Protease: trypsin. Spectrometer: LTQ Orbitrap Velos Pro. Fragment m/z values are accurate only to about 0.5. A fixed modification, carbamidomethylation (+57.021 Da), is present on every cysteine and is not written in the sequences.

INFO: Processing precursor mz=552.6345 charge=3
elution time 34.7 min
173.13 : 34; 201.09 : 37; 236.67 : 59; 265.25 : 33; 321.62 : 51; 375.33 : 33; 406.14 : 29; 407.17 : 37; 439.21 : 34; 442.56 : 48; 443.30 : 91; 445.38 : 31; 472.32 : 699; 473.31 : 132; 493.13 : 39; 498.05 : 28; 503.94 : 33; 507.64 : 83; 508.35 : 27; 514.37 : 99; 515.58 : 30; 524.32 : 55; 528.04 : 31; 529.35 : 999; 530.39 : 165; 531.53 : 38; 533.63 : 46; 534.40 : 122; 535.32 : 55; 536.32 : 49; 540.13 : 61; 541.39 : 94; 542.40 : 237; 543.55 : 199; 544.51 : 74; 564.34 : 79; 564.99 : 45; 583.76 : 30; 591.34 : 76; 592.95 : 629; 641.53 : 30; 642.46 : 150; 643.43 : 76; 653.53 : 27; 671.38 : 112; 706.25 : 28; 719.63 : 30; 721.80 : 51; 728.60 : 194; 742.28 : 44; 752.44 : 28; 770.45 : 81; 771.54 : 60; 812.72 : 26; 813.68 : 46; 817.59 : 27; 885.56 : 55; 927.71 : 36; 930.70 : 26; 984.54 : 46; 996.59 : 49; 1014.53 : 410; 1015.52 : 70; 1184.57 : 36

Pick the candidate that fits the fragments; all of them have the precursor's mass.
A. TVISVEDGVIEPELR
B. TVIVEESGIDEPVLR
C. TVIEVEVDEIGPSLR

Result: C, TVIEVEVDEIGPSLR. Matched fragment ions of the b and y series: 5 for A, 5 for B and 18 for C.

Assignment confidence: high, 99%
Fragment matches:
375.33: y3
472.32: y4
236.67: y4 2+
529.35: y5
265.25: y5 2+
642.46: y6
728.60: y13 2+
201.09: b2
443.30: b4
542.40: b5
671.38: b6
770.45: b7
885.56: b8
1014.53: b9
507.64: b9 2+
564.34: b10 2+
1184.57: b11
592.95: b11 2+
641.53: b12 2+
524.32: b5-H2O
752.44: b7-H2O
173.13: a2
514.37: a5
473.31: y4 isotope
530.39: y5 isotope
1015.52: b9 isotope